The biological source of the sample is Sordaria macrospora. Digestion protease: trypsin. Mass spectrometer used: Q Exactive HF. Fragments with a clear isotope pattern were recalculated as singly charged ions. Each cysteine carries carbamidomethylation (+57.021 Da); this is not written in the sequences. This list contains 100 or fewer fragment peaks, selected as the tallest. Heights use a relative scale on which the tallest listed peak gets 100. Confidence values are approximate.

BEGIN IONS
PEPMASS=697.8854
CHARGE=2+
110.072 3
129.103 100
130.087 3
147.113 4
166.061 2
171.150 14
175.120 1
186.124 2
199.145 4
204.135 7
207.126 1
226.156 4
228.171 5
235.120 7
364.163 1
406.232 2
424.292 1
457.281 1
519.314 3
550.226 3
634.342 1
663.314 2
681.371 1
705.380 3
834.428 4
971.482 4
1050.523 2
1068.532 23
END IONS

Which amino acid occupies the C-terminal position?
Lysine (K)

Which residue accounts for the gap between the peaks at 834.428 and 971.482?
Difference 137.054, in line with histidine (H) (residue mass 137.059).

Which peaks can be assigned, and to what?
147.113 = y1, 204.135 = y2, 406.232 = y4, 519.314 = y5, 634.342 = y6, 705.380 = y7, 834.428 = y8, 971.482 = y9, 1068.532 = y10, 199.145 = b2, 424.292 = b4, 129.103 = y1-H2O, 130.087 = y1-NH3, 186.124 = y2-H2O, 1050.523 = y10-H2O, 171.150 = a2, 364.163 = internal PHE, 550.226 = internal PHEAD, 663.314 = internal PHEADL, 110.072 = Imm-H

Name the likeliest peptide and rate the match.
VVKPHEADLTTGK
How sure: firm, 99%

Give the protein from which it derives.
Amino acid permease/ SLC12A domain-containing protein (SMACR_09625, A0A8S8ZFP5), residues 527 to 539.

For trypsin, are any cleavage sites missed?
No, none.

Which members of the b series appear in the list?
b2 and b4.

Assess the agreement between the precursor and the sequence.
Error in ppm: -0.2 (calculated m/z 697.8855).